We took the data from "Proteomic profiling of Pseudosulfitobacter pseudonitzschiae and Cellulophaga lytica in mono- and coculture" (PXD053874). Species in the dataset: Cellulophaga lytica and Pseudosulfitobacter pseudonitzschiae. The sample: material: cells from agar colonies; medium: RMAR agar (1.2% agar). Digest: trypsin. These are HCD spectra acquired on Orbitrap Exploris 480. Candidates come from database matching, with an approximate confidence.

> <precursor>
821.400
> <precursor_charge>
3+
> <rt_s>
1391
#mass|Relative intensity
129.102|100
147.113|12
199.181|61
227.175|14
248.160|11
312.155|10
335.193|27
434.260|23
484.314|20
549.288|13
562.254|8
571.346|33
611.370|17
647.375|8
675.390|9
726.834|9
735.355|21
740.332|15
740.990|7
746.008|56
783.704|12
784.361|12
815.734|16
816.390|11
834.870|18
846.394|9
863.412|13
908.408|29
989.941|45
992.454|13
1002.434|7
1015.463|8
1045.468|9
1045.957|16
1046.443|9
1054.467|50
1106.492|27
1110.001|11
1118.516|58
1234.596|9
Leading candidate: LIKEYFSESMKNEQGEDVSTK (99%)
PTMs: none | Theoretical neutral mass: 2461.1683 Da | Matched intensity: 79% | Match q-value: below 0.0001 | Source protein: RNA polymerase, sigma 54 subunit, RpoN (Celly_1832, F0RC21) | Location: 405-425 | Species: Cellulophaga lytica | Precursor neutral mass: 2461.178 Da | Stretches of unproven order: S7-E8, S9-M10, G15-E16
Identified fragments: y1-H2O 129.102; y1 147.113; a2 199.181; b2 227.175; y2 248.160; y3 335.193; y4 434.260; b4 484.314; y5 549.288; b5 647.375; y13++ 726.834; y7 735.355; y19+++ 746.008; y20+++ 783.704; y15++ 834.870; y8 863.412; y16++ 908.408; y17++ 989.941; y9 992.454; y18-NH3++ 1045.957; y18++ 1054.467; y10 1106.492; y19-NH3++ 1110.001; y19++ 1118.516; y11 1234.596